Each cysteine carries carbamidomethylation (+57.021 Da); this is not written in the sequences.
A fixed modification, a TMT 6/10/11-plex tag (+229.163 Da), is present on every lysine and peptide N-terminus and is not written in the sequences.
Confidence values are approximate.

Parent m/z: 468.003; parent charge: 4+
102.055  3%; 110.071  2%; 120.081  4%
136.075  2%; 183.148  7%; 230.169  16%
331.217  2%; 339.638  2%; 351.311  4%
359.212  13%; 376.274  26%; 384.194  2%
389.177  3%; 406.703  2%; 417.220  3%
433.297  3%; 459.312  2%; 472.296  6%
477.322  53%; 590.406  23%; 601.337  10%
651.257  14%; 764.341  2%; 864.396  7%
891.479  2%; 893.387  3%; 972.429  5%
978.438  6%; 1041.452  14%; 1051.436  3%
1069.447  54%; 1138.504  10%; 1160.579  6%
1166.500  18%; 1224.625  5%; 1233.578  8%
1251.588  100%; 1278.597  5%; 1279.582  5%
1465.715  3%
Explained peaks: {"immonium E": 102.055, "tag ion": 230.169, "a1+": 331.217, "b1+": 359.212, "y1+": 376.274, "y2-H2O+": 459.312, "b2+": 472.296, "y2+": 477.322, "y3+": 590.406, "a7+": 1041.452, "b7-H2O+": 1051.436, "b7+": 1069.447, "a8+": 1138.504, "b8+": 1166.500, "a9+": 1251.588, "b9+": 1279.582}
Assignment: ELEGVCNPIITK + a calcium ion in place of two protons (+37.947 Da) (site open)
P(correct): 90%
Runners-up: none
Measured neutral mass: 1867.983 Da

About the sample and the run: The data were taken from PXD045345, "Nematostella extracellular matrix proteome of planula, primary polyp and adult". Biological source: Nematostella vectensis. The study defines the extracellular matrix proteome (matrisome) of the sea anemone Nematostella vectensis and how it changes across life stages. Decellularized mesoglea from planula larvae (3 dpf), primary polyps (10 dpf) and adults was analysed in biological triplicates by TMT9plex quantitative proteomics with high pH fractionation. Sample details: material: decellularized mesoglea (extracellular matrix). Digestion of the proteins employed trypsin. Instrument used: Q Exactive.